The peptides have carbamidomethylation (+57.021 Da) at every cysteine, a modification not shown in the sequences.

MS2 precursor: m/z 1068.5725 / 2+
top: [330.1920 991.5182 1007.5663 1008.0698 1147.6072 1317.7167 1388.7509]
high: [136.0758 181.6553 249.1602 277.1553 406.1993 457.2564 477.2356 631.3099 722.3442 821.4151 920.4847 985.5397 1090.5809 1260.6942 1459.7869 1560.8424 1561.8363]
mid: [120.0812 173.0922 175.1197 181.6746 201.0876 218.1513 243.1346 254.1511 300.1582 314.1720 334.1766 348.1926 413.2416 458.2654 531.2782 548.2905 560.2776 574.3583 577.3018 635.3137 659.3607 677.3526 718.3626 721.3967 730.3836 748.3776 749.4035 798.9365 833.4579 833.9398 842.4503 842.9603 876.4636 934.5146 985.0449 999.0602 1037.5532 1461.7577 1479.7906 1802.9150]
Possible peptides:
  YLEAVTAAGLGVAVVSSSANTR: near certain
Mods: none; Mass error: +3.8 ppm; Intensity explained: 56%; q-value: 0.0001; Protein match: Beta-phosphoglucomutase (Rv3400, P9WKZ7); Organism: Mycobacterium tuberculosis; Residues whose order the peaks leave open: Y1-L2, S17-T21
Ions assigned: 136.0758 [immonium Y] | 173.0922 [int. TA] | 175.1197 [y1] | 201.0876 [int. EA] | 243.1346 [int. LE] | 249.1602 [a2] | 277.1553 [b2] | 300.1582 [int. EAV] | 314.1720 [int. LEA] | 406.1993 [b3] | 413.2416 [int. LEAV] | 477.2356 [b4] | 635.3137 [y6] | 659.3607 [y14²⁺] | 677.3526 [b6] | 721.3967 [y16-H2O²⁺] | 722.3442 [y7] | 821.4151 [y8] | 920.4847 [y9] | 991.5182 [y10] | 1090.5809 [y11] | 1147.6072 [y12] | 1260.6942 [y13] | 1317.7167 [y14] | 1388.7509 [y15] | 1459.7869 [y16] | 1560.8424 [y17] | 1561.8363 [y17 isotope]

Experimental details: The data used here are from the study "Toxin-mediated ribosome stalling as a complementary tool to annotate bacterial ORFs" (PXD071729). Species sampled: Mycobacterium tuberculosis H37Rv. The peptides result from digestion with trypsin. The instrument in this experiment was Orbitrap Eclipse.